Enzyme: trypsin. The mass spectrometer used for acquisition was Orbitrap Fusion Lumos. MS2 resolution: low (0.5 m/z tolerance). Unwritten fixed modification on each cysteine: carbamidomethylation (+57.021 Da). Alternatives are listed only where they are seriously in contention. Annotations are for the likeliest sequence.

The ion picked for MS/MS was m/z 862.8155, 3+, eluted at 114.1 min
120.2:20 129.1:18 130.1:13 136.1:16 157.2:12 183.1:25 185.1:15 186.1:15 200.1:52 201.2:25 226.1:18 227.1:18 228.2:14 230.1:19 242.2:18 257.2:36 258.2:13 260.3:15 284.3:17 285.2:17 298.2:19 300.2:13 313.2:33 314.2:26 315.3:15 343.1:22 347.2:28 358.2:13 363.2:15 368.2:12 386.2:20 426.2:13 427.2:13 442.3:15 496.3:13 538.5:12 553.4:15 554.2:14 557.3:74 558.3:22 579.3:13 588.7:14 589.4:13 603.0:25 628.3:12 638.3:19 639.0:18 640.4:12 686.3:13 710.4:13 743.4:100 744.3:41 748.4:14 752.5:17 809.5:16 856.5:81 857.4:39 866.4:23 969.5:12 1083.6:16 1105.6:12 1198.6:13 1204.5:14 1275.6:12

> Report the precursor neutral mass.
2585.425 Da; that is (m/z − 1.00728) times 3.

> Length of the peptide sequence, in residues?
25 residues long.

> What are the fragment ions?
{"y2 +IK": 260.3, "y3 +S": 347.2, "y5 +PL": 557.3, "y6 +E": 686.3, "y7 +G": 743.4, "y8 +L": 856.5, "y9 +L": 969.5, "y10 +N": 1083.6, "y11 +D": 1198.6, "b4": 285.2, "b5 +T": 386.2, "b8 +PQH": 748.4, "b11 +PLF": 1105.6, "b11++": 553.4, "b12 +V": 1204.5, "b12++": 603.0, "b13 +A": 1275.6, "b13++": 638.3, "b15++ +ID": 752.5, "b16++ +N": 809.5, "b17++ +L": 866.4, "y4-H2O": 442.3, "b5-H2O": 368.2, "a4": 257.2, "a5": 358.2, "b2 or y1-H2O": 129.1, "y2-H2O or b6++": 242.2, "F immonium": 120.2, "y5 isotope": 558.3, "y7 isotope": 744.3, "y8 isotope": 857.4}

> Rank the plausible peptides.
AGGVTPQHPLFVAIDNLLGEPLSIK (99%)

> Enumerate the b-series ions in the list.
b4, b5, b8, b11, b12, b13, b15, b16 and b17.

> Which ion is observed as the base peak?
The signal at m/z 743.4 is annotated y7: the last 7 residues (GEPLSIK), charge 1+.

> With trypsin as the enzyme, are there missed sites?
Missed cleavages: none.

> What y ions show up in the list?
y2, y3, y5, y6, y7, y8, y9, y10 and y11.